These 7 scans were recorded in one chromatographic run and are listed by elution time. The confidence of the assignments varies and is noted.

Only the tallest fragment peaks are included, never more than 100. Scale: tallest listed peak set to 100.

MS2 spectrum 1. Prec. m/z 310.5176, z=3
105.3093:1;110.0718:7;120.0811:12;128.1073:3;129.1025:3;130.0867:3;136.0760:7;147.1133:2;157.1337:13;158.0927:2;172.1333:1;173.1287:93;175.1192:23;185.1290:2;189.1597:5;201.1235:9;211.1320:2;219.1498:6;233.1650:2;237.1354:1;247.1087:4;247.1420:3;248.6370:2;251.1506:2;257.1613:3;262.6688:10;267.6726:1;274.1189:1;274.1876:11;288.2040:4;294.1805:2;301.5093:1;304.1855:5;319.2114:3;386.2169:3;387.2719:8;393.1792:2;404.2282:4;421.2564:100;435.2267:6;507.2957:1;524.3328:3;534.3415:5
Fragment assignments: y1 +R = 175.1192, y2 +L = 288.2040, y3 +V = 387.2719, y4 +H = 524.3328, y4(2+) = 262.6688, y5(2+) +L = 319.2114, y1-NH3 = 158.0927, b2-H2O = 274.1189, Imm-H = 110.0718, Imm-Y = 136.0760
First choice: QYLHVLR via the M+1 peak (prob. 99%)
Elemental formula: C43H69N13O10; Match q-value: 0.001

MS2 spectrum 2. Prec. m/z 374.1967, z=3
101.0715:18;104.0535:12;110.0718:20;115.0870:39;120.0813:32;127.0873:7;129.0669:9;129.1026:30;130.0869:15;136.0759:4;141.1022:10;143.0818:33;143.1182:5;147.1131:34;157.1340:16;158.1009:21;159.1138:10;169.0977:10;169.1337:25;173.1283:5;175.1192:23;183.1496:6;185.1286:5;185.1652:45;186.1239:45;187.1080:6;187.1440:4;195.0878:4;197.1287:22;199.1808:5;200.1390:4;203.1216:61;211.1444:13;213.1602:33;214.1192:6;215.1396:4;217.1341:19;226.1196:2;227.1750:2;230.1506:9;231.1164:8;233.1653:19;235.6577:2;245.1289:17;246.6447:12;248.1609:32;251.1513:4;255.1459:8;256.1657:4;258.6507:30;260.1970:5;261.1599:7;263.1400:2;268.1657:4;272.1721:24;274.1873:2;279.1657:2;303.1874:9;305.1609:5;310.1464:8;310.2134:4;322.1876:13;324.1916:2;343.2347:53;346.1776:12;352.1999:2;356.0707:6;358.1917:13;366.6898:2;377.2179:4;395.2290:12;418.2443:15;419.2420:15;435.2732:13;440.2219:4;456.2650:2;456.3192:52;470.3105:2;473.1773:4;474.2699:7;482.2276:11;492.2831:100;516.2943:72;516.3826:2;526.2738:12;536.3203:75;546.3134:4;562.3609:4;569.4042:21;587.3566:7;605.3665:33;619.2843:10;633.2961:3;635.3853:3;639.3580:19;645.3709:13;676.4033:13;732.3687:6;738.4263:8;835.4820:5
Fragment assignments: y1 +K = 147.1131, y4 +GYD = 482.2276, y5 +H = 619.2843, y5(2+) = 310.1464, y6 +L = 732.3687, y6(2+) = 366.6898, y7(2+) +F = 440.2219, b2 +GA = 129.0669, b6 = 639.3580, y1-H2O = 129.1026, y1-NH3 = 130.0869, a2 = 101.0715, Imm-H = 110.0718, Imm-F = 120.0813, Imm-Y = 136.0759
First choice: GALFLHGYDK (prob. 70%)

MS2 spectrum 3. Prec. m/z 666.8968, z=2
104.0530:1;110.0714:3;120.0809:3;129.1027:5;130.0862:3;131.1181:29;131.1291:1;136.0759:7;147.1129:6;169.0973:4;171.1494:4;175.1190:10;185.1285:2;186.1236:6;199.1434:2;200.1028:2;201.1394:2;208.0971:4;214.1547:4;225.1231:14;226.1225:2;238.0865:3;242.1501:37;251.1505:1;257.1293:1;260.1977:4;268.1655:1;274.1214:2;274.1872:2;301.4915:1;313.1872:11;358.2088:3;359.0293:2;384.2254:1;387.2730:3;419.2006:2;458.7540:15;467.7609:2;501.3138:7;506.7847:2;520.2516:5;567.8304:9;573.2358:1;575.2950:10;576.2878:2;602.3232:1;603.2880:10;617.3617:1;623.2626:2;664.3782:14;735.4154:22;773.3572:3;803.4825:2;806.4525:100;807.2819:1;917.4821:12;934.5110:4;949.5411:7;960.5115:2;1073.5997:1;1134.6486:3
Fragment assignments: y1 +K = 147.1129, y2 +L = 260.1977, y8 = 949.5411, y9 +K[Carbamidomethyl] = 1134.6486, y9(2+) = 567.8304, y10(2+) +V = 617.3617, b2 +VV = 199.1434, b8 = 960.5115, b9 +L = 1073.5997, y1-H2O = 129.1027, y1-NH3 = 130.0862, a2 = 171.1494, Imm-Y = 136.0759
First choice: VVK[Carbamidomethyl]GQVEYLLK (prob. 40%)

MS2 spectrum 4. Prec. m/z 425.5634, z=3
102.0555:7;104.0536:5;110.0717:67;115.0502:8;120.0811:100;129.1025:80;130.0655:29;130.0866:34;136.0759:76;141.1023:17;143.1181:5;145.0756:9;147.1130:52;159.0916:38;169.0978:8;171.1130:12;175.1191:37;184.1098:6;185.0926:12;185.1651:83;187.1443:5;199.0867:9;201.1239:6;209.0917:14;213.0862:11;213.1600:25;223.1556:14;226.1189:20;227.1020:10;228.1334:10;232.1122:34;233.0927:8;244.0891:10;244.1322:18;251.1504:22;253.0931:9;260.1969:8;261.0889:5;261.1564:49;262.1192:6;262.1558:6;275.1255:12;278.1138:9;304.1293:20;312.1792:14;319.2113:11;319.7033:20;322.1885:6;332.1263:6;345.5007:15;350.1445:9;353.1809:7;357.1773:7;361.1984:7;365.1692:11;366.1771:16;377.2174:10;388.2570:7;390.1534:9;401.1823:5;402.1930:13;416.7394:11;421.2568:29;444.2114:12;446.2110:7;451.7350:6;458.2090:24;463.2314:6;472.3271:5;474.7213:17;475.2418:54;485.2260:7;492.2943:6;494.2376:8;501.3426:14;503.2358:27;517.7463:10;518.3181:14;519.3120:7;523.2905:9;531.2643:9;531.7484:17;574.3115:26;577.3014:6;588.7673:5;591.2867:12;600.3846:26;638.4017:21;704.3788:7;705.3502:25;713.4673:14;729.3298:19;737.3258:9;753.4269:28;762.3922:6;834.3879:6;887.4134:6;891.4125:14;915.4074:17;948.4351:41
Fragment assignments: y1 +R = 175.1191, y2 +H = 312.1792, y3 +Y = 475.2418, y4 +V = 574.3115, y5 +M = 705.3502, y5(2+) = 353.1809, y6 +E = 834.3879, y7 +G = 891.4125, y7(2+) = 446.2110, y8 +G = 948.4351, y8(2+) = 474.7213, y9(2+) +L = 531.2643, b2 +LV = 213.1600, a2 = 185.1651, internal LGG = 228.1334, internal LGGE = 357.1773, Imm-E = 102.0555, Imm-M = 104.0536, Imm-H = 110.0717, Imm-Y = 136.0759
First choice: LVLGGEMVYHR via the M+1 peak (prob. 99%)
Elemental formula: C57H92N16O15S; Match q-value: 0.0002

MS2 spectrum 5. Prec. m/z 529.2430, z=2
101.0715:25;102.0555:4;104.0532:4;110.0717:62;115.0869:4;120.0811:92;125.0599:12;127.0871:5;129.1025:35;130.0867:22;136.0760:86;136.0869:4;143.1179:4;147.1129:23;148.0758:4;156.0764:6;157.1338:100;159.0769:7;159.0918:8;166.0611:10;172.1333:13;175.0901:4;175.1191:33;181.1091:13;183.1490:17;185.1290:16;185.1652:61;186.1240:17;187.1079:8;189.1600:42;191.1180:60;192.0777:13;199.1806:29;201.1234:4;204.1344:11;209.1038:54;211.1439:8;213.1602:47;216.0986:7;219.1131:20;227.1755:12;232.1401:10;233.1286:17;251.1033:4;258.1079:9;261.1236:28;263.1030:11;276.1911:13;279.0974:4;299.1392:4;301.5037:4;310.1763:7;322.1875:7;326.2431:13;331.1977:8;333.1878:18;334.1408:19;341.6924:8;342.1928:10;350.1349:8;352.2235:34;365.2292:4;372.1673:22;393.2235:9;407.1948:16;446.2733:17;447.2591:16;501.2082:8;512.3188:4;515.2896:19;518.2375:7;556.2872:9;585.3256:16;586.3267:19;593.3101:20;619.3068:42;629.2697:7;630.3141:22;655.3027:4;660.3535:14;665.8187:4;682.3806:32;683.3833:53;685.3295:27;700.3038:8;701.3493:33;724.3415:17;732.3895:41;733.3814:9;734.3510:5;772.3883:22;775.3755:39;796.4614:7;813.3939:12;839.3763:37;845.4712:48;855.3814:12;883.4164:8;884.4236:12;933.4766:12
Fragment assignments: y1 +R = 175.1191, y2 +G = 232.1401, y3 +T = 333.1878, y4 +L = 446.2733, y5 +M[Oxidation] = 593.3101, y6 +M = 724.3415, y7 +D = 839.3763, b2 +AF = 219.1131, b3 +D = 334.1408, y6-CH4SO = 660.3535, y7-CH4SO = 775.3755, a2 = 191.1180, Imm-M = 104.0532, Imm-F = 120.0811
First choice: AFDMM[Oxidation]LTGR (prob. 95%)
Elemental formula: C44H72N12O14S2; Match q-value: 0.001; Termini: one end was not made by the enzyme

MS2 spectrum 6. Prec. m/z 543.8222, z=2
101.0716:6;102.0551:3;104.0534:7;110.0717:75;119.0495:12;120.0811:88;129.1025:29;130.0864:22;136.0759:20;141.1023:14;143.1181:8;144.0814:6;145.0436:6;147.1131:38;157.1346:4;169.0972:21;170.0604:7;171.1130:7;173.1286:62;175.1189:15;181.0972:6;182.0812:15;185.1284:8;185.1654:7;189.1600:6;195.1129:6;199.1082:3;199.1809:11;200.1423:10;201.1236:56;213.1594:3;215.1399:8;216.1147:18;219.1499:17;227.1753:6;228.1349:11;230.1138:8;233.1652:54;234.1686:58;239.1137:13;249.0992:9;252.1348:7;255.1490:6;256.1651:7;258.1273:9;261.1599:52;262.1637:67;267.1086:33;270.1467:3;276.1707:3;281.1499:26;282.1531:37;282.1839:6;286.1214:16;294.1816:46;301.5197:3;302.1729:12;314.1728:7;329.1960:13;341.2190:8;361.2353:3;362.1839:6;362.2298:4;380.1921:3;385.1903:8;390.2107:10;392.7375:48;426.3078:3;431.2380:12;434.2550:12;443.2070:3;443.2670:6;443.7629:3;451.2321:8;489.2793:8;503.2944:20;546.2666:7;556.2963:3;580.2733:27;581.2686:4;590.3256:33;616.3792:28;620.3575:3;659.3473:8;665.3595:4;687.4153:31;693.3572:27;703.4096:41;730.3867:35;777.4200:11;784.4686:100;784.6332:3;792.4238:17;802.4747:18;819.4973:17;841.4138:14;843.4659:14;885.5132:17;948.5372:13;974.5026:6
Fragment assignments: y1 +R = 175.1189, y3 +QS = 390.2107, y4 +L = 503.2944, y5 +L = 616.3792, y6 +A = 687.4153, y7 +P = 784.4686, y7(2+) = 392.7375, y8 +T = 885.5132, b2 +SL = 201.1236, b3 +T = 302.1729, y8-H2O(2+) = 434.2550, a2 = 173.1286, internal TPA-H2O = 252.1348, internal TPA = 270.1467, internal PAL = 282.1839, Imm-Q = 101.0716
First choice: SLTPALLQSR via the M+1 peak (prob. 99%)
Elemental formula: C47H84N14O15; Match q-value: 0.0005

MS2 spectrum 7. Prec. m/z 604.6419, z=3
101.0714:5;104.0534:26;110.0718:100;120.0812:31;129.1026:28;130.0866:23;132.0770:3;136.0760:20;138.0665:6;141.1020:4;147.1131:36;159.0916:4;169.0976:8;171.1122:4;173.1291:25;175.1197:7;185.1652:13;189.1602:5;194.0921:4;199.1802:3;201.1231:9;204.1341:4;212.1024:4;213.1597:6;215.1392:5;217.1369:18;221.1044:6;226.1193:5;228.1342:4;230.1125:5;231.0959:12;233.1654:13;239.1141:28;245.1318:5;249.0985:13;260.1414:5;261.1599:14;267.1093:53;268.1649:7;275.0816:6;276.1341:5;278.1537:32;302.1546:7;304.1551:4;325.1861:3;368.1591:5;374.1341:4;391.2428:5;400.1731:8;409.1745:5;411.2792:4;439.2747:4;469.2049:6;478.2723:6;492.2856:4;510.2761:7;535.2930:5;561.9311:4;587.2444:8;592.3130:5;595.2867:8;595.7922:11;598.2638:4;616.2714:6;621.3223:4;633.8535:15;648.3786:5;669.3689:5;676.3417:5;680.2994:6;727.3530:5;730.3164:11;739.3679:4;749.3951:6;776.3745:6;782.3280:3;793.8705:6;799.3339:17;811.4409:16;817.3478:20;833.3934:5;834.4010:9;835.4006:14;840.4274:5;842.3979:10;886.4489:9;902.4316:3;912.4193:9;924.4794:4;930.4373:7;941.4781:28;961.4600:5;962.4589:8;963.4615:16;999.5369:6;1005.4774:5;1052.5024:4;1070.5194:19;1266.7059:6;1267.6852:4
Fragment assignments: y1 +R = 175.1197, y5 = 676.3417, y8 +NSQ = 1005.4774, y9(2+) +K[Carbamidomethyl] = 595.7922, y12(2+) +VFD = 776.3745, b2 +LF = 261.1599, a2 = 233.1654, Imm-Q = 101.0714, Imm-F = 120.0812, Imm-W = 159.0916
First choice: LFVFDK[Carbamidomethyl]NSQSWVER (prob. 40%)

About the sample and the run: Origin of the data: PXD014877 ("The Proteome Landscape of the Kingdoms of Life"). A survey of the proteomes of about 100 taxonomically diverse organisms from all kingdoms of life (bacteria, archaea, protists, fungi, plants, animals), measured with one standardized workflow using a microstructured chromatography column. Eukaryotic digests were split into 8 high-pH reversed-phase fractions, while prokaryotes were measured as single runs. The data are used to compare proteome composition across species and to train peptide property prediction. Conditions of this sample: organism: Gallus gallus; fraction: high-pH fraction 7. Proteins were cut into peptides with trypsin. Acquisition: HCD on Q Exactive.